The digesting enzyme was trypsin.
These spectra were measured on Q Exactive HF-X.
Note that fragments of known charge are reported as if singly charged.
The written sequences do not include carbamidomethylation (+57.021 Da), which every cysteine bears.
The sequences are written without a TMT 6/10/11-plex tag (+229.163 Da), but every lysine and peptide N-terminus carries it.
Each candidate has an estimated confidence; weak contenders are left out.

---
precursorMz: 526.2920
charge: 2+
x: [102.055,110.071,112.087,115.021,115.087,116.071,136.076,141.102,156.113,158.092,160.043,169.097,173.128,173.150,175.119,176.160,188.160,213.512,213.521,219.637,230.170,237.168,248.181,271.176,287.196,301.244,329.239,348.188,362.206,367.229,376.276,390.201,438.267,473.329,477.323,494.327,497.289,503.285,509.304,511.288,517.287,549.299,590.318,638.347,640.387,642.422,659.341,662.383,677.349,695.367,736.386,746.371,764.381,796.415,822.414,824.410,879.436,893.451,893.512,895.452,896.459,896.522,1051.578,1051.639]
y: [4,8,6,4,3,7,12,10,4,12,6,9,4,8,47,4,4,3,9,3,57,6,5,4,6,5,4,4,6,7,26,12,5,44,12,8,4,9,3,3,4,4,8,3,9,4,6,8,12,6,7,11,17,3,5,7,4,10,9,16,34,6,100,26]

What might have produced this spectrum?
#1 CLSSSLR [98%]

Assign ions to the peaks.
112.087 -> imm. R-17 | 158.092 -> y1-17 | 175.119 -> y1 | 230.170 -> tag ion | 271.176 -> y2-17 | 362.206 -> a1 | 390.201 -> b1 | 503.285 -> b2 | 517.287 -> precursor-18^2 | 549.299 -> y5 | 590.318 -> b3 | 659.341 -> b4-18 | 662.383 -> y6 | 677.349 -> b4 | 736.386 -> a5 | 746.371 -> b5-18 | 764.381 -> b5 | 1051.578 -> precursor

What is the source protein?
Prolow-density lipoprotein receptor-related protein 1 (LRP1, Q07954), residues 3754 to 3760.

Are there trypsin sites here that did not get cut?
The peptide contains none.

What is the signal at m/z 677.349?
The ion observed at m/z 677.349 is b4. It represents the first 4 residues (CLSS), charge 1+.